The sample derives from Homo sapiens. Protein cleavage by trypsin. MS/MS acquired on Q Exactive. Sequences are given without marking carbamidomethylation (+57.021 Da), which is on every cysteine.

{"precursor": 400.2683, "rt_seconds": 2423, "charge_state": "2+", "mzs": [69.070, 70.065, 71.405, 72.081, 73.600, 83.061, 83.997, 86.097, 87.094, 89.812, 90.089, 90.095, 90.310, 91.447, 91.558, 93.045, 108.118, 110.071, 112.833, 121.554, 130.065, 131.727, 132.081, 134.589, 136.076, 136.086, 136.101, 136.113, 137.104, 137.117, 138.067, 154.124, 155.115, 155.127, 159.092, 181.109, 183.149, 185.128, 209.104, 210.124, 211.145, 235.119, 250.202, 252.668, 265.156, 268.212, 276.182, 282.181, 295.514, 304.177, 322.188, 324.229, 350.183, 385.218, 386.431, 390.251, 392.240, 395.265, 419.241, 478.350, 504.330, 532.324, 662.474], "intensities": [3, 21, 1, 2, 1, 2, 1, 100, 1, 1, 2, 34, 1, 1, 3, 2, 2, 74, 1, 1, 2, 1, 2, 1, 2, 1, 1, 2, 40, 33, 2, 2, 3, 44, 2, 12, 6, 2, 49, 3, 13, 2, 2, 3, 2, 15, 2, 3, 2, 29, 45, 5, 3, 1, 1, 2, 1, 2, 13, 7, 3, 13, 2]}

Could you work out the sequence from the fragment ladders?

With m/z 400.2683 and charge 2+, the precursor has a neutral mass of 798.522 Da.

y-ion series, C-terminus onward, starting at 19.018 (water plus a proton):
y1 155.127: +136.109 = K(+8.01)
y2 268.212: +113.085 = L/I
y4 478.350: +210.138 = a gap that could be L/I + P
y6 662.474: +184.124 = a gap that could be A + L/I
What remains between the final y ion and the whole peptide (MH+)? 137.06 = H

With a proton (1.007) as the starting point, the b ladder from the N-terminus reads:
b2 209.104: +208.097 = a gap that could be A + H
b3 322.188: +113.084 = L/I
b4 419.241: +97.053 = P
b5 532.324: +113.083 = L/I
Remaining mass between the last b ion and MH+ - H2O: 249.19 = unidentified residues

b 209.104 plus y 662.474 differs from the neutral mass plus two protons by 71.04 = A

Calculated mass 798.521 Da; matched peptide HAIPIIK(+8.01). Telling L from I takes more than these masses.

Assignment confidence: 99%
Marked peaks: 155.127 -> y1, 268.212 -> y2, 478.350 -> y4, 662.474 -> y6, 209.104 -> b2, 322.188 -> b3, 419.241 -> b4, 210.124 -> b4²⁺, 532.324 -> b5, 137.117 -> y1-H2O, 250.202 -> y2-H2O, 304.177 -> b3-H2O, 181.109 -> a2, 504.330 -> a5, 183.149 -> internal IP-CO, 185.128 -> internal AI, 211.145 -> internal IP, 282.181 -> internal AIP, 324.229 -> internal IPI, 395.265 -> internal AIPI, 70.065 -> imm P, 86.097 -> imm L/I, 110.071 -> imm H